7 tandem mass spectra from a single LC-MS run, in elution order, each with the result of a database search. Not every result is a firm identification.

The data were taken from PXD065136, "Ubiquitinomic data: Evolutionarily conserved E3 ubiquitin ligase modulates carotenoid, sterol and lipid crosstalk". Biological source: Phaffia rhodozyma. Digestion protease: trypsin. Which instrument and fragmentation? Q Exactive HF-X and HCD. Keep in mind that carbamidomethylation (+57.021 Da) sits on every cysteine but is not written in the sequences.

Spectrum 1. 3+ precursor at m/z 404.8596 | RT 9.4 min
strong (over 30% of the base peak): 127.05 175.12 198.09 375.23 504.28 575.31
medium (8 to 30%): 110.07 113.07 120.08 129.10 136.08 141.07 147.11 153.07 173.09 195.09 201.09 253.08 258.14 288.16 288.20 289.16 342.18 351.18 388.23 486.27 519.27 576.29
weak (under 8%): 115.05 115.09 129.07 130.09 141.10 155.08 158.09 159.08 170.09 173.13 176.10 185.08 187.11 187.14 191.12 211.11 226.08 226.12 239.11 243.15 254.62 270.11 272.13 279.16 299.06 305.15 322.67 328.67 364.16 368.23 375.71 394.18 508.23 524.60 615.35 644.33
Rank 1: GHAGANQGMVNR at M+1 (0.65) / GHAGANQ[+0.9840]GMVNR (0.20)
Measured neutral mass: 1211.557 Da (M+1 peak)
Fragment ions (first sequence):
110.07,Imm-H
158.09,y1-NH3
175.12,y1
195.09,b2
254.62,b6++
272.13,y2-NH3
289.16,y2
388.23,y3
394.18,b5
508.23,b6
519.27,y4
576.29,y5

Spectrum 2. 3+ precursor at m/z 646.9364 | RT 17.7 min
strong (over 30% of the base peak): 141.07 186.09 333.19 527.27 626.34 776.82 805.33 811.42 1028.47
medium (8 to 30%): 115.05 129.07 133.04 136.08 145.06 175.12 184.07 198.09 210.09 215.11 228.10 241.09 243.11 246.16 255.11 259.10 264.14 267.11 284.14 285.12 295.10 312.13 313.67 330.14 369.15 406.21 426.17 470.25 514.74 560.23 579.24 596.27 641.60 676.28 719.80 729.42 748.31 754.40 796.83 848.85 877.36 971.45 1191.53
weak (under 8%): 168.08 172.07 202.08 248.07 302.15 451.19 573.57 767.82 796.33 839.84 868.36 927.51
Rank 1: GGAGSGGGSCYGCGQVGHSAR (0.75)
Measured neutral mass: 1937.787 Da
Fragment ions:
115.05,b2
129.07,internal-GA
133.04,Imm-C(cam)
136.08,Imm-Y
145.06,internal-GS
168.08,b3-H2O
172.07,internal-GGG
175.12,y1
184.07,internal-GSG-H2O
186.09,b3
202.08,internal-GSG
215.11,a4
243.11,b4
246.16,y2
248.07,internal-SC
259.10,internal-GSGG
264.14,y5++
302.15,a5
312.13,b5-H2O
313.67,y6++
330.14,b5
333.19,y3
369.15,b6-H2O
406.21,y8++
426.17,b7-H2O
470.25,y4
514.74,y10++
527.27,y5
596.27,y11++
626.34,y6
676.28,y12++
719.80,y13++
748.31,y14++
754.40,y7
767.82,y15-H2O++
776.82,y15++
796.33,y16-H2O++
796.83,y16-H2O++ 13C
805.33,y16++
811.42,y8
839.84,y17-H2O++
848.85,y17++
868.36,y18-H2O++
877.36,y18++
971.45,y9
1028.47,y10
1191.53,y11

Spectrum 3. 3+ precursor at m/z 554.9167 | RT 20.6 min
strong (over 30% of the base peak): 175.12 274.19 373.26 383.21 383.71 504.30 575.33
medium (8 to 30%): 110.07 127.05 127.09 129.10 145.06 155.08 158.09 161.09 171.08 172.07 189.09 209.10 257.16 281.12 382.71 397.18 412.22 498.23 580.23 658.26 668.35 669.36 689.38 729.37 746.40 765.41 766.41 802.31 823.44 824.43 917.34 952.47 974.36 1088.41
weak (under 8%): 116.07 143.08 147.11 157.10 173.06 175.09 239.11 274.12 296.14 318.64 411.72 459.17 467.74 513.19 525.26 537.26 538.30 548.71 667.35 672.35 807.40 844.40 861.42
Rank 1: TSAHTCSGDGNAMVVR (0.99)
Mods: only the fixed ones
Measured neutral mass: 1661.728 Da
Cleavage: one end was not made by the enzyme
Fragment ions:
110.07,Imm-H
127.05,internal-SG-H2O
145.06,internal-SG
158.09,y1-NH3
161.09,a2
171.08,b2-H2O
172.07,internal-GN
173.06,internal-GD
175.12,y1
189.09,b2
209.10,internal-AH
239.11,internal-HT
257.16,y2-NH3
274.19,y2
296.14,internal-SAH
373.26,y3
397.18,b4
459.17,b9++
498.23,b5
504.30,y4
575.33,y5
580.23,b12++
658.26,b6
672.35,y6-NH3
689.38,y6
729.37,y7-NH3
746.40,y7
802.31,b8
844.40,y8-NH3
861.42,y8
917.34,b9
974.36,b10
1088.41,b11

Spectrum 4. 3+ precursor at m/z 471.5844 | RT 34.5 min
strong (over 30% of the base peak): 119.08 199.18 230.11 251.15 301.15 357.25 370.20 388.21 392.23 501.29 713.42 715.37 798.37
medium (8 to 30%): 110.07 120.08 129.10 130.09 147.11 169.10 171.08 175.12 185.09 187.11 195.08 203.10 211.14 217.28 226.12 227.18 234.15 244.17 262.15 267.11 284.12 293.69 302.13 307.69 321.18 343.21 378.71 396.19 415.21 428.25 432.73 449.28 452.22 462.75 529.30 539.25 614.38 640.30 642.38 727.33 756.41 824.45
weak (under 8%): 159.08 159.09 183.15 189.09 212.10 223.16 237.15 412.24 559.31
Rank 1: HLHLLASTSMSSK at M+1 (0.99)
Mods: none
Measured neutral mass: 1411.731 Da (M+1 peak)
Fragment ions:
110.07,Imm-H
129.10,y1-H2O
130.09,y1-NH3
147.11,y1
223.16,a2
234.15,y2
251.15,b2
307.69,b5++
321.18,y3
343.21,b6++
370.20,b3-H2O
388.21,b3
428.25,b8-H2O++
452.22,y4
501.29,b4
539.25,y5
614.38,b5
640.30,y6
727.33,y7
798.37,y8

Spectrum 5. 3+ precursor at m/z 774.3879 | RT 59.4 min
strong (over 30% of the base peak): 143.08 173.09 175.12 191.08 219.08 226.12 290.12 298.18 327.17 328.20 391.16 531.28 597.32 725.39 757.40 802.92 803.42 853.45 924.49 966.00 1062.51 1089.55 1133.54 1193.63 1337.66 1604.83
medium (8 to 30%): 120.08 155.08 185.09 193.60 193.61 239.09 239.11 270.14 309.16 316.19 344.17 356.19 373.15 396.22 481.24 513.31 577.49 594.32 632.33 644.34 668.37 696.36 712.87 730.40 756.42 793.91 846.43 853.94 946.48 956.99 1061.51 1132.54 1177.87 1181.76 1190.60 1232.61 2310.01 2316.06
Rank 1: SMATPGATPGIFTGGTK[+114.0429]TPSAEK (0.90)
Mods: a diglycine remnant of ubiquitin on K17
Measured neutral mass: 2320.142 Da
Cleavage: one end was not made by the enzyme
Fragment ions:
120.08,Imm-F
191.08,a2
219.08,b2
226.12,internal-PGA
270.14,internal-ATP
290.12,b3
327.17,internal-ATPG
373.15,b4-H2O
391.16,b4
481.24,internal-PGATPG
531.28,y5
632.33,y6
793.91,y15-H2O++
802.92,y15++
803.42,y15++ 13C
956.99,y19-H2O++
966.00,y19++
1089.55,y10
1190.60,y11
1232.61,b13
1337.66,y12
1604.83,y15

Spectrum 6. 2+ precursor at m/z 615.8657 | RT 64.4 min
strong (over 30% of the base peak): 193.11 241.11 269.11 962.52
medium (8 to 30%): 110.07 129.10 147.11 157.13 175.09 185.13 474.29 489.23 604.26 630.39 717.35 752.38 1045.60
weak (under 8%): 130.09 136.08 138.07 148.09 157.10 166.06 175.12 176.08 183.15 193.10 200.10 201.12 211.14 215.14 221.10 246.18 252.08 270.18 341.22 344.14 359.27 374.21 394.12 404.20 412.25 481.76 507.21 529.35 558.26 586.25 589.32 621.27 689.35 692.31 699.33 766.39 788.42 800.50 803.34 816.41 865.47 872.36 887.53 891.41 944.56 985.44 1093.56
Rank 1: AITGSGITAVAIR at M+1 (0.90)
Mods: none
Measured neutral mass: 1229.717 Da (M+1 peak)
Fragment ions:
157.13,a2
175.12,y1
185.13,b2
529.35,y5
630.39,y6
800.50,y8
887.53,y9
944.56,y10
1045.60,y11

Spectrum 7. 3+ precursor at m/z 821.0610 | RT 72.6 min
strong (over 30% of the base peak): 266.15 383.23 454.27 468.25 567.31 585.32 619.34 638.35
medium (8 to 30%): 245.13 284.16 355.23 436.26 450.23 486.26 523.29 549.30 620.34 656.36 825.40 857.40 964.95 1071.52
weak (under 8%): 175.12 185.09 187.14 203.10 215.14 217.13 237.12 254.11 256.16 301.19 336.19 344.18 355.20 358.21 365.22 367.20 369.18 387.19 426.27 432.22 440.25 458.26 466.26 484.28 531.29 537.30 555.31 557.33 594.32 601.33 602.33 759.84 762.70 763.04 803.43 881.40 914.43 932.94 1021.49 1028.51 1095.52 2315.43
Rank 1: SSPFLTNPVFNTHHSETEM[+15.9949]LR at M+1 (0.90)
Mods: oxidation on M19
Measured neutral mass: 2460.161 Da (M+1 peak)
Fragment ions:
175.12,y1
254.11,b3-H2O
601.33,y5-CH4SO
762.70,y19+++
763.04,y19+++ 13C
825.40,y14-CH4SO++
857.40,y14++
881.40,y7
914.43,y15++
932.94,y16-CH4SO++
964.95,y16++
1021.49,y17++